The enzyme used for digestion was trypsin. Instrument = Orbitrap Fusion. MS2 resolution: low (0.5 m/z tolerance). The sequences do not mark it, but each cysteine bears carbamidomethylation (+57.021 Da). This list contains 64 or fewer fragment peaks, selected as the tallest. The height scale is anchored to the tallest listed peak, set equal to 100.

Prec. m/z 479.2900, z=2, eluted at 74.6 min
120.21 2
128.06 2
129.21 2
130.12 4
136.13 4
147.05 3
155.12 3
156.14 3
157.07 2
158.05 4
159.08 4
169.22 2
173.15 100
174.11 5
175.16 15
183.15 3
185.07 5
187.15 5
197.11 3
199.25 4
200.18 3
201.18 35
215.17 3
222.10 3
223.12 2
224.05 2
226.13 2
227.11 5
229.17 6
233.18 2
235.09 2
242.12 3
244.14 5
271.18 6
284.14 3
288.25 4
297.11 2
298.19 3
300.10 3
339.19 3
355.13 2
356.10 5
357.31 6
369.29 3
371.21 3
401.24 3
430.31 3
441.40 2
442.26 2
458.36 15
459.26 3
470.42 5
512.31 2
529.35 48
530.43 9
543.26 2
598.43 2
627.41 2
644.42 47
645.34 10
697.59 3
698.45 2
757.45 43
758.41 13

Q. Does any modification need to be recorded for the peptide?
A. No reportable modification.

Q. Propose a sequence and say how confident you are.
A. SLLDAGLLR (prob. 99%)

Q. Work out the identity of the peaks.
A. a2 = 173.15 | y1 = 175.16 | b2-H2O = 183.15 | b2 = 201.18 | y2-NH3 = 271.18 | y2 = 288.25 | y4 = 458.36 | y4 iso1 = 459.26 | y5-NH3 = 512.31 | y5 = 529.35 | y5 iso1 = 530.43 | y6-NH3 = 627.41 | y6 = 644.42 | y6 iso1 = 645.34 | y7 = 757.45 | y7 iso1 = 758.41

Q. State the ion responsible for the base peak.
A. m/z 173.15 is assigned as a2, that is, the first 2 residues (SL), charge 1+, minus CO.

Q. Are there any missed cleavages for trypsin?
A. Missed sites: 0.

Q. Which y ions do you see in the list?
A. y1, y2, y4, y5, y6 and y7.